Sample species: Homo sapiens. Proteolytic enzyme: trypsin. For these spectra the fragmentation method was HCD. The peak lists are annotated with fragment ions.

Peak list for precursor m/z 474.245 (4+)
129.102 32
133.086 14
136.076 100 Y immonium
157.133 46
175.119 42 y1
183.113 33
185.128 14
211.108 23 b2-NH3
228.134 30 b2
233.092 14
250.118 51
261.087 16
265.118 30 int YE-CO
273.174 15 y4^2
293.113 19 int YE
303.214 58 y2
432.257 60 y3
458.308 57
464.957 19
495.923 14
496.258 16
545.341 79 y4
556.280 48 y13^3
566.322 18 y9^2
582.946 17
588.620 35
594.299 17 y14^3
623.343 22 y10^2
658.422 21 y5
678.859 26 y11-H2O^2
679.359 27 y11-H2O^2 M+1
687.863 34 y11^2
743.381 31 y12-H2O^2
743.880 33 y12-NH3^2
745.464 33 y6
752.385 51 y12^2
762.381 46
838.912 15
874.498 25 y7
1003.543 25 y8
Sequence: LNYEENKEESLLEKR
Estimated confidence: very high, 99%
Lower-ranked matches: nothing close
Modified residues: none
Chemical formula: C81H132N22O30
Cleavages seen: 14 of 14
Precursor neutral mass: 1892.951 Da
Stretches of unproven order: none